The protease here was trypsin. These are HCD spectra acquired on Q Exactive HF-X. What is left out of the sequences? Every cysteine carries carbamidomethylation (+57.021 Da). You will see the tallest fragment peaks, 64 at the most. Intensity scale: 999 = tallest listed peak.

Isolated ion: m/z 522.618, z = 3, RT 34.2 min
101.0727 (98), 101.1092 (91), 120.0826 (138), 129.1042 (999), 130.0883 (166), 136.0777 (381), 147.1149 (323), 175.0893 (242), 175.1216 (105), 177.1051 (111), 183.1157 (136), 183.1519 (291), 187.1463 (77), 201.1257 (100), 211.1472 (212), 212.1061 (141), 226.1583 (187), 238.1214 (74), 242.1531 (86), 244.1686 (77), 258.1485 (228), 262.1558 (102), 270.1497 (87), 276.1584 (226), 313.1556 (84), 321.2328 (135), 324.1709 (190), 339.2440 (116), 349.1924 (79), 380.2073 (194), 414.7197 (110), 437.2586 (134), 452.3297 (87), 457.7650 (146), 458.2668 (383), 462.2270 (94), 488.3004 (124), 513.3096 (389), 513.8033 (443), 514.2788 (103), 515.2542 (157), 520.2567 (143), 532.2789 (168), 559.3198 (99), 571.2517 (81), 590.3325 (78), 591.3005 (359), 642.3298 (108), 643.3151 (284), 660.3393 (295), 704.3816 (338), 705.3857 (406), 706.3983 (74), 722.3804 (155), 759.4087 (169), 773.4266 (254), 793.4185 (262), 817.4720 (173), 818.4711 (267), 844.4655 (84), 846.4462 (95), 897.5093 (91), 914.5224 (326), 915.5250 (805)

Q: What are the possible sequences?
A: TKLSEYALQQQEK, confident, 99%

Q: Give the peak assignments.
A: 101.07 -> Q immonium | 101.11 -> K immonium | 129.10 -> y1-H2O | 130.09 -> y1-NH3 | 136.08 -> Y immonium | 147.11 -> y1 | 258.15 -> y2-H2O | 276.16 -> y2 | 458.27 -> int KLSE | 515.25 -> y4-NH3 | 532.28 -> y4 | 559.32 -> b5 | 642.33 -> y5-H2O | 643.32 -> y5-NH3 | 660.34 -> y5 | 722.38 -> b6 | 773.43 -> y6 | 793.42 -> b7 | 844.47 -> y7